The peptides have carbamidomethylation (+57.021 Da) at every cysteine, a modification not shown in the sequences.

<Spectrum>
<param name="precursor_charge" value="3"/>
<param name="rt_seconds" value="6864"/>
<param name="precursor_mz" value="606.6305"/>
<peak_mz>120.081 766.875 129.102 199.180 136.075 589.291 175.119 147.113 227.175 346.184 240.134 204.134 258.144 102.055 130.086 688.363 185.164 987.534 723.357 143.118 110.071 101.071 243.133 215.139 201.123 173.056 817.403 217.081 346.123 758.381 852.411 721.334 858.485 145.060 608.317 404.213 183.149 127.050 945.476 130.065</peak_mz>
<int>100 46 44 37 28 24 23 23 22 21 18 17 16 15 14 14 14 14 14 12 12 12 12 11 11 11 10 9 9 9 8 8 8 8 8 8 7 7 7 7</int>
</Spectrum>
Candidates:
- N(deam)GLSEEIEKEVGQAEGK (confidence 0.99)
Modifications: deamidation on N1
Calculated mass: 1816.8691 Da
Precursor error: +0.3 ppm
Intensity explained: 41%
Bonds covered: 9 of 16
From protein: Endoplasmic reticulum membrane adapter protein XK (XK, P51811)
Residues: 112-128
Observed mass: 1816.870 Da
Residues whose order the peaks leave open: N1-G2, E5-K9, G12-Q13, A14-E15
What each peak is:
m/z 101.071: Imm-Q
m/z 102.055: Imm-E
m/z 129.102: y1-H2O
m/z 130.086: y1-NH3
m/z 145.060: a2
m/z 147.113: y1
m/z 173.056: b2
m/z 204.134: y2
m/z 258.144: a3
m/z 346.123: internal SEE
m/z 404.213: y4
m/z 589.291: y6
m/z 688.363: y7
m/z 723.357: y13++
m/z 766.875: y14++
m/z 817.403: y8

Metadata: Material from Homo sapiens was analysed. Conditions of this sample: strain: primary erythroid progenitor (CFU-E) cells; material: whole cell lysate; clinical group: healthy donor; treatment: unstimulated, growth factor deprived; method: label-free LC-MS/MS, Q Exactive. For digestion, trypsin was used. Note that fragmentation was by HCD.